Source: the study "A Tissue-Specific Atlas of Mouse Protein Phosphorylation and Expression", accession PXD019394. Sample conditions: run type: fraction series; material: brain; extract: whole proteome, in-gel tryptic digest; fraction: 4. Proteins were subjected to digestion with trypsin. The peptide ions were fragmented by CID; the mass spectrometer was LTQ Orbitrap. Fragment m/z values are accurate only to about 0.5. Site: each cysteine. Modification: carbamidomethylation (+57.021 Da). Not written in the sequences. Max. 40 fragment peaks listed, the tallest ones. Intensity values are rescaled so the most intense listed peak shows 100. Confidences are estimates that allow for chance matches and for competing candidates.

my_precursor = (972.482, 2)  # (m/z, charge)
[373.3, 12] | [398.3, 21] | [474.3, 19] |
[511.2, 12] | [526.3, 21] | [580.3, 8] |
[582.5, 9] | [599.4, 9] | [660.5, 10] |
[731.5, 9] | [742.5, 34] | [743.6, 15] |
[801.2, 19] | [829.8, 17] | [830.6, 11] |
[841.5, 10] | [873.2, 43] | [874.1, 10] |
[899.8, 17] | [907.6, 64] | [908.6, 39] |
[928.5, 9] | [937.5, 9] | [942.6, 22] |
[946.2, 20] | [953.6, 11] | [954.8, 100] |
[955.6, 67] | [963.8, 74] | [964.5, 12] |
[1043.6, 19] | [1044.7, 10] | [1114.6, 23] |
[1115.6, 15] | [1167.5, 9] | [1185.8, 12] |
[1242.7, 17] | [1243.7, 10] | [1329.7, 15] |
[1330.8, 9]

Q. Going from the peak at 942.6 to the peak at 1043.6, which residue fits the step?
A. A residue mass of 101.0, that of threonine (T), matches the observed gap of 101.0.

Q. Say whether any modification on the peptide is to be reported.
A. The answer is no.

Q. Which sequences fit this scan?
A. QASGPSSSGAATTVSEKPGPK
Probability correct: 99%
Not ruled out: -

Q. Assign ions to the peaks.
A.
y4: 398.3
b6-NH3: 511.2
y5: 526.3
y7: 742.5
y7 iso1: 743.6
y17++: 801.2
y18++: 829.8
y8: 841.5
y19++: 873.2
y9: 942.6
precursor-H2O++: 963.8
y10: 1043.6
y10 iso1: 1044.7
y11: 1114.6
y11 iso1: 1115.6
y12: 1185.8
y13: 1242.7
y13 iso1: 1243.7
y14: 1329.7
y14 iso1: 1330.8

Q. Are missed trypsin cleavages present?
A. Missed sites: 0.

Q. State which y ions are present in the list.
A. y4, y5, y7, y8, y9, y10, y11, y12, y13, y14, y17, y18 and y19.

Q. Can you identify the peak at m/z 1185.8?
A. You are looking at y12 at m/z 1185.8, which corresponds to the last 12 residues (AATTVSEKPGPK), charge 1+.

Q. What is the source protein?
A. CAP-Gly domain-containing linker protein 2 (Clip2, Q9Z0H8), residues 48 to 68; it is shared, with other genes numbering 1.